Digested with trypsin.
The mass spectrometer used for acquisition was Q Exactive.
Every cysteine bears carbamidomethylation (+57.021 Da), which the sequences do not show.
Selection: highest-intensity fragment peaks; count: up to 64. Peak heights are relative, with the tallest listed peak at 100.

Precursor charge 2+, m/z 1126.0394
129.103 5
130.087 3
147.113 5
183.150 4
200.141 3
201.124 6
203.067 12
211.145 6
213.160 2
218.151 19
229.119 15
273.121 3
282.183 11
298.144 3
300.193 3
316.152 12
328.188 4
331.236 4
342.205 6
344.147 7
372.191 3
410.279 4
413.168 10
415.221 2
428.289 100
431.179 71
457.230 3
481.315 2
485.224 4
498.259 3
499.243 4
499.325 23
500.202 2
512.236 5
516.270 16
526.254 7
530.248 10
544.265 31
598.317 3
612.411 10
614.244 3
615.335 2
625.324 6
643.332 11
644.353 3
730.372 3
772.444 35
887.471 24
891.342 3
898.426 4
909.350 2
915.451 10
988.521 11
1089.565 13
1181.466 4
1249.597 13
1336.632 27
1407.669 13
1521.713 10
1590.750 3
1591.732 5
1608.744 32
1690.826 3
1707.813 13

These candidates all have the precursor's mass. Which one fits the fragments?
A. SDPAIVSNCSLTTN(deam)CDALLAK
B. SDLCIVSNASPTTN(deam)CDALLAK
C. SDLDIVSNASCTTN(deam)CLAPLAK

Select C (SDLDIVSNASCTTN(deam)CLAPLAK). Count of matched b and y ions: 4 for A, 5 for B and 23 for C.

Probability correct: 99%
Fragment ions: {"129.103": "y1-18", "130.087": "y1-17", "147.113": "y1", "183.150": "int(PL-28)", "200.141": "y2-18", "201.124": "y2-17", "203.067": "b2", "211.145": "int(PL)", "213.160": "int(IV)", "218.151": "y2", "229.119": "int(DL)", "273.121": "int(SNA)", "282.183": "int(LAP)", "298.144": "b3-18", "300.193": "int(IVS)", "316.152": "b3", "328.188": "int(DIV)", "331.236": "y3", "342.205": "int(LDI)", "344.147": "int(DLD)", "372.191": "int(VSNA)", "410.279": "y4-18", "413.168": "b4-18", "415.221": "int(DIVS)", "428.289": "y4", "431.179": "b4", "457.230": "int(DLDI)", "499.325": "y5", "516.270": "a5", "526.254": "b5-18", "544.265": "b5", "612.411": "y6", "615.335": "a6", "625.324": "b6-18", "643.332": "b6", "730.372": "b7", "772.444": "y7", "887.471": "y8", "898.426": "b9-17", "915.451": "b9", "988.521": "y9", "1089.565": "y10", "1249.597": "y11", "1336.632": "y12", "1407.669": "y13", "1521.713": "y14", "1608.744": "y15", "1707.813": "y16"}